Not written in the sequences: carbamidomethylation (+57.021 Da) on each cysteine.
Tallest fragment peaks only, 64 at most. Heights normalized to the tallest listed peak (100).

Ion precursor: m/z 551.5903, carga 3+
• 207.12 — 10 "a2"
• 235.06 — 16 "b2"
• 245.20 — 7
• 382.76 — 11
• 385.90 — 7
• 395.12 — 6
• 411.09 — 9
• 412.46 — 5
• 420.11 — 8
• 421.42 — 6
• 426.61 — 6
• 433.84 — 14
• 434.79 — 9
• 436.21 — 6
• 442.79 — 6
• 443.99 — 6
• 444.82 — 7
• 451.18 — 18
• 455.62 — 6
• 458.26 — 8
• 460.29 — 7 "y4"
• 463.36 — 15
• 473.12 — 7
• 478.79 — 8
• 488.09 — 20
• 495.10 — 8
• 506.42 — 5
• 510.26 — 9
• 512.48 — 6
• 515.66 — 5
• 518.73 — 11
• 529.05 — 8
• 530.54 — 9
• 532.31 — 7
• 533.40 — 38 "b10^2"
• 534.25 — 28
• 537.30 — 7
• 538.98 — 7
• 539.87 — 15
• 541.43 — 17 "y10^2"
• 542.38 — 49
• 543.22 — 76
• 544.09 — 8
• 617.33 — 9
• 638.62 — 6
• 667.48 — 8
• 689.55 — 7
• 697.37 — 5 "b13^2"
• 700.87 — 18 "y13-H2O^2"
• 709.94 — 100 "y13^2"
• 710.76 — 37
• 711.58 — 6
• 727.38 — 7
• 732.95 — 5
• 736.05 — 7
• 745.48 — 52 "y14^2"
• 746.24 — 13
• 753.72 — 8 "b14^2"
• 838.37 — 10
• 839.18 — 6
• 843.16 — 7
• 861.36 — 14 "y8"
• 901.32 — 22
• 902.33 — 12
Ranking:
- YAAEHGYGDTQEALK	very strong, 99%
Molecular formula: C72H105N19O26; Theoretical neutral mass: 1651.7478 Da; Precursor mass error: +0.8 ppm; Matched intensity: 32%; Backbone bonds with an ion: 8 of 14; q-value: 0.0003; Protein: ThiC-associated domain-containing protein (KP509_30G007800, A0A8T2R1E5); Stretches of unproven order: A3-H5, G6-Y7, G8-T10, E12-A13

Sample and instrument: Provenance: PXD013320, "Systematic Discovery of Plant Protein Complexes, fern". The specimen is from Ceratopteris richardii. Experimental condition: run type: fraction series; material: frond extract; extract: native extract, size exclusion chromatography. Peptides were produced with trypsin as the protease. The experiment used Orbitrap Fusion as its mass spectrometer. Low-resolution MS/MS; allow 0.5 m/z on fragment masses.